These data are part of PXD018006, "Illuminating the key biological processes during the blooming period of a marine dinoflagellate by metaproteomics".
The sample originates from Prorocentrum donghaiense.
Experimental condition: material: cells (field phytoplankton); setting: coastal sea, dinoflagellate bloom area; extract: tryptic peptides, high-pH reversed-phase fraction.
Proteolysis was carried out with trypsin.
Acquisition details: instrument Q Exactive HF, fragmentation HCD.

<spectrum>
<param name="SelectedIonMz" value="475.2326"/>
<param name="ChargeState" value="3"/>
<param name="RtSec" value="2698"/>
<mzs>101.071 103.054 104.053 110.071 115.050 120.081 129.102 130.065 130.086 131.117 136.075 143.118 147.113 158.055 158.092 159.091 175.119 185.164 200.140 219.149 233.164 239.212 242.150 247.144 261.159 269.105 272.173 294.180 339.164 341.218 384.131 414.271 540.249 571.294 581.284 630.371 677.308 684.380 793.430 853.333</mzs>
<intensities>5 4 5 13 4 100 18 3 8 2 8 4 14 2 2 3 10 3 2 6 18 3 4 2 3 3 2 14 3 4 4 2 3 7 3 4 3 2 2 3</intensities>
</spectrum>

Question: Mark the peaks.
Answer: 147.113: y1 +K; 294.180: y2 +F; 540.249: y4 +MD; 677.308: y5 +H; 261.159: b2 +FL; 129.102: y1-H2O; 130.086: y1-NH3; 233.164: a2; 242.150: int. LQ; 269.105: int. MH; 384.131: int. HMD; 101.071: immonium Q; 104.053: immonium M; 110.071: immonium H; 120.081: immonium F

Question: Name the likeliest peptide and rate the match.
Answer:
* FLQNLMHMDFK: firm

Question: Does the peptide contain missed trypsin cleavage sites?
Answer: No, none.

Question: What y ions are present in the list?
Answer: y1, y2, y4 and y5.